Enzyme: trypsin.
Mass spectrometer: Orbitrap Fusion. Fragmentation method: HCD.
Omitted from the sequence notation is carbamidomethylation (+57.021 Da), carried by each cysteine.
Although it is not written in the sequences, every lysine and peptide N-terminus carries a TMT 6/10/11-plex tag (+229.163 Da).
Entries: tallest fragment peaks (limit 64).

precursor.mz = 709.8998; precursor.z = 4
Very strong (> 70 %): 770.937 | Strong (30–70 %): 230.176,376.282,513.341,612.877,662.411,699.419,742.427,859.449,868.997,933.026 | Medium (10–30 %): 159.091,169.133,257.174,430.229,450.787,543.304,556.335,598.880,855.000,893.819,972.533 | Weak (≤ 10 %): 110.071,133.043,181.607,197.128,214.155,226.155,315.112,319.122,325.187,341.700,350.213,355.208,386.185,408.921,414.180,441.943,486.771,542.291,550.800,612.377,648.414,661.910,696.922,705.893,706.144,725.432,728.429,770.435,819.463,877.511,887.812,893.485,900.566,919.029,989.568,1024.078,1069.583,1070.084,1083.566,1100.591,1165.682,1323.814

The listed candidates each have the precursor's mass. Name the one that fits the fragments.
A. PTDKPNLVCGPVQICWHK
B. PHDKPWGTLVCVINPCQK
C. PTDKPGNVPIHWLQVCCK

A

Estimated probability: 0.99
Fragment annotation:
770.937,b10++
513.341,y2+
376.282,y1+
612.877,b7++
662.411,b8++
868.997,b12++
933.026,b13++
859.449,y4+
742.427,b9++
699.419,y3+
556.335,b6++
257.174,y2++
543.304,b3+
450.787,b4++
972.533,y5+
159.091,imm(W)
430.229,y4++
169.133,int(PV-CO)
350.213,y3++
325.187,int(PNL)
989.568,b14++
341.700,y3-NH3++
486.771,y5++
1100.591,y6+
133.043,imm(C(cam))
819.463,b11++
110.071,imm(H)
1070.084,b15++ isotope
542.291,y6-NH3++
1323.814,b8+
900.566,b4+
414.180,int(VCGP)
1083.566,y6-NH3+
315.112,int(CGP)
197.128,int(PV)
1069.583,b15++
550.800,y6++